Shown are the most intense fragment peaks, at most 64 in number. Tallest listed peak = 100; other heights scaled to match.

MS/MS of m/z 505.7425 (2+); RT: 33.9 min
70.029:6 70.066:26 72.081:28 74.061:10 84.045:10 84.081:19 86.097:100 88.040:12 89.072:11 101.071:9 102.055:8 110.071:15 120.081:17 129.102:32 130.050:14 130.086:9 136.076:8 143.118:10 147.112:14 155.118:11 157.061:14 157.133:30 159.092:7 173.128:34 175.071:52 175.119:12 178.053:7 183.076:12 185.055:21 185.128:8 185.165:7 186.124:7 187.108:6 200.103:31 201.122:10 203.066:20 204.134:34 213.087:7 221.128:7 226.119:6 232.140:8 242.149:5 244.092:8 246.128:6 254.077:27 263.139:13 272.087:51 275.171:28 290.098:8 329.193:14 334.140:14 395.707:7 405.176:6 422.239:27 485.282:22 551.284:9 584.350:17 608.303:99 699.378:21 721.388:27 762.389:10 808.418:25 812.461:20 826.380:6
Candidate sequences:
1. DSSLGEFAGK - firm
Modified residues: none; Elemental formula: C43H67N11O17; Calculated mass: 1009.4716 Da; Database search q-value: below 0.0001; Protein: Glutathione peroxidase (RAM_08375, A0A9R0NT89); Residues: 15-24
Fragment ions:
86.097  imm(L/I)
608.303  y6
175.071  a2
272.087  b3-18
173.128  internal SL-28
204.134  y2
129.102  y1-18
275.171  y3
721.388  y7
422.239  y4
808.418  y8
185.055  b2-18
203.066  b2
84.081  imm(K-17)
120.081  imm(F)
147.112  y1
334.140  internal GEF
88.040  a1
84.045  imm(E-18)
201.122  internal SL
551.284  y5
130.086  y1-17
290.098  b3
102.055  imm(E)
395.707  y8-18(2+)
186.124  y2-18
187.108  y2-17
405.176  internal GEFA

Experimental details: Sample source (organism): Amycolatopsis mediterranei S699. The sample: material: cells. The proteins were cleaved with trypsin. Measurements were performed with Q Exactive as the instrument.